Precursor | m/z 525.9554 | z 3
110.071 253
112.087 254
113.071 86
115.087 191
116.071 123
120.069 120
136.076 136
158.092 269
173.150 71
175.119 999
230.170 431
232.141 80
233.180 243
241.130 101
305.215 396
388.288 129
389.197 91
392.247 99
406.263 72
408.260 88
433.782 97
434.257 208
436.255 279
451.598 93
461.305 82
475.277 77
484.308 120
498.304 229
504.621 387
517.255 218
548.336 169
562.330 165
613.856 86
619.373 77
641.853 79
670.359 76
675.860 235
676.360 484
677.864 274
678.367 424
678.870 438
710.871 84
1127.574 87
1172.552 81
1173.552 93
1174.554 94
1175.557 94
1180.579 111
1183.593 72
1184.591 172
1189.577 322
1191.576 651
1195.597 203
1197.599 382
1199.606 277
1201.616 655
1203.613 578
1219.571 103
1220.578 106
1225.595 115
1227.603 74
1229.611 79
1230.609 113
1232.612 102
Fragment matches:
- y1, 175.119
- b1, 434.257
- b2++, 433.782
- b3++, 498.304
- b4++, 562.330
- y1-NH3, 158.092
- y3-CH4SO, 389.197
- y4-CH4SO, 517.255
- a1, 406.263
- prec-CH4SO+++, 504.621
- imm(R-NH3), 112.087
- whole tag, 305.215
First choice: (tmtpro)-EK(tmtpro)EQM(ox)MR
Estimated confidence: fair, 65%
Runners-up: (tmtpro)-EK(tmtpro)EQMM(ox)R [speculative, 30%]
These differ only in where the modification sits.
Precursor neutral mass: 1574.844 Da

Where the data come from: This one is from Homo sapiens. Recorded for this sample: strain: LNCaP; material: nuclear lysate. The peptides come from proteins digested with trypsin. Mass spectrometer Orbitrap Exploris 480, fragmentation HCD.